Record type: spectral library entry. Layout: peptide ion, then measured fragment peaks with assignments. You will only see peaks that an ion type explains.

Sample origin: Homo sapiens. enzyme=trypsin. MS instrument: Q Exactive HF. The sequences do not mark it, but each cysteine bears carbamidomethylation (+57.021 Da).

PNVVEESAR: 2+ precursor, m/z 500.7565
  112.087 3 (imm(R-NH3))
  131.082 12 (int SA-CO)
  159.077 9 (int SA)
  175.119 27 (y1)
  184.108 19 (a2)
  212.103 100 (b2)
  246.158 3 (y2)
  283.178 3 (a3)
  311.170 28 (b3)
  333.188 14 (y3)
  410.243 3 (b4)
  462.228 19 (y4)
  591.272 59 (y5)
  690.341 75 (y6)
  789.408 48 (y7)
  903.452 59 (y8)
ID confidence: very high, 99%